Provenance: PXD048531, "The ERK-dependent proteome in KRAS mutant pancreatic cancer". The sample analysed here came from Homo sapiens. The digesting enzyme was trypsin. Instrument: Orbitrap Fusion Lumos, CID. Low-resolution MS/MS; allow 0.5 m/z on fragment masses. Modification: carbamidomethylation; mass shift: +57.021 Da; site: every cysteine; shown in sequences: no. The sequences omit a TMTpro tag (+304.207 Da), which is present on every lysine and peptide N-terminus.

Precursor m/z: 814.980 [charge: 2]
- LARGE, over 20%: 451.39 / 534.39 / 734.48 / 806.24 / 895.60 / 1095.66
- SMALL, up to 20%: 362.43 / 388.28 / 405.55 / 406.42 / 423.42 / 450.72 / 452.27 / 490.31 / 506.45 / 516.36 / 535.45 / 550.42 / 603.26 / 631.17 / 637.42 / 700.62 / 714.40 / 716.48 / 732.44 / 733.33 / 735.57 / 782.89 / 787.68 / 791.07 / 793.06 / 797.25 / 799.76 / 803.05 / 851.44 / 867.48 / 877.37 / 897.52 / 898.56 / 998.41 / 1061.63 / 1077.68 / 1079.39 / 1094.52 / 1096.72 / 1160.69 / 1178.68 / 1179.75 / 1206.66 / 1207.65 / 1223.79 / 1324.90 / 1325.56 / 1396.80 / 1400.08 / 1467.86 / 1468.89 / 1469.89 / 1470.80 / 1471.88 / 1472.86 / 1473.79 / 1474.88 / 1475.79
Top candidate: TQPTYPSVK (secure)
Formula: C62[13C]14H123N13[15N]4O21 | Cleavages seen: 7 of 8 | Protein match: NF-kappa-B-repressing factor (NKRF, O15226) | Protein positions: 412-420 | Precursor neutral mass: 1627.945 Da | Stretches of unproven order: P3-T4
Fragment annotation: 451.39 y1, 550.42 y2, 637.42 y3, 734.48 y4, 897.52 y5, 1095.66 y7, 1223.79 y8, 406.42 b1, 534.39 b2, 732.44 b4, 895.60 b5, 1178.68 b8, 716.48 y4-H2O, 1077.68 y7-H2O, 1206.66 y8-NH3, 516.36 b2-H2O, 714.40 b4-H2O, 1061.63 b7-H2O, 1160.69 b8-H2O, 506.45 a2, 867.48 a5, 806.24 precursor-H2O 2+, 452.27 y1 M+1, 535.45 b2 M+1, 733.33 b4 M+1, 735.57 y4 M+1, 898.56 y5 M+1, 1096.72 y7 M+1, 1179.75 b8 M+1, 1207.65 y8-NH3 M+1